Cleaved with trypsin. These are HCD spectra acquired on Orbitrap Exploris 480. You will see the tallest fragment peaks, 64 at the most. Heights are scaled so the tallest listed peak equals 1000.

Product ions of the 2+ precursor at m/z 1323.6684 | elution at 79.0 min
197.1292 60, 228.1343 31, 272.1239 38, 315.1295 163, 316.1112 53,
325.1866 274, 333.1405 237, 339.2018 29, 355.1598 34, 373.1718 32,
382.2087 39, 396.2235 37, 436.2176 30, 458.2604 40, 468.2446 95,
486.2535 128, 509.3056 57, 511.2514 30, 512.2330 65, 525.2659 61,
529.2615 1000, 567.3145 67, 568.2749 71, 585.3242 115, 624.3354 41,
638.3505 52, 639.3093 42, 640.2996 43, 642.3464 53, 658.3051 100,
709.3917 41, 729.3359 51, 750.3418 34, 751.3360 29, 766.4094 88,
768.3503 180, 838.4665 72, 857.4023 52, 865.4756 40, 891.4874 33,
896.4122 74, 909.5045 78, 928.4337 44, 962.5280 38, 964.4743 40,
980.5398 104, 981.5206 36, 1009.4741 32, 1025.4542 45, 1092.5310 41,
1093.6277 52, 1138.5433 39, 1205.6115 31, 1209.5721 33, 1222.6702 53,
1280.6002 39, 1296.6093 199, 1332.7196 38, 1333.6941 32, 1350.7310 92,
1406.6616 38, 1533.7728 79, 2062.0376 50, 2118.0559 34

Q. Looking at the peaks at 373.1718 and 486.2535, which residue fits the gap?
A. Between the peaks lies a gap of 113.0817, matching leucine or isoleucine (L/I), for which the residue mass is 113.0841.

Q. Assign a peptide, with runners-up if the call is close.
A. AAETLVGPVAAIEQPAEAAQAEPVQGE [high]

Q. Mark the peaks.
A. 333.1405: y3+ +QGE | 529.2615: y5+ +PV | 658.3051: y6+ +E | 729.3359: y7+ +A | 857.4023: y8+ +Q | 928.4337: y9+ +A | 1296.6093: y13+ | 272.1239: b3+ +AAE | 373.1718: b4+ +T | 486.2535: b5+ +L | 585.3242: b6+ +V | 642.3464: b7+ +G | 838.4665: b9+ +PV | 909.5045: b10+ +A | 980.5398: b11+ +A | 1093.6277: b12+ +I | 1222.6702: b13+ +E | 1350.7310: b14+ +Q | 2118.0559: b22+ | 315.1295: y3-H2O+ | 316.1112: y3-NH3+ | 511.2514: y5-H2O+ | 512.2330: y5-NH3+ | 640.2996: y6-H2O+ | 1406.6616: y14-H2O+ | 355.1598: b4-H2O+ | 468.2446: b5-H2O+ | 567.3145: b6-H2O+ | 624.3354: b7-H2O+ | 891.4874: b10-H2O+ | 962.5280: b11-H2O+ | 1332.7196: b14-H2O+ | 1333.6941: b14-NH3+ | 458.2604: a5+ | 197.1292: int(PV) | 228.1343: int(VQ) | 325.1866: int(PVQ) | 339.2018: int(PVAA) | 382.2087: int(PVQG) | 568.2749: int(PAEAAQ)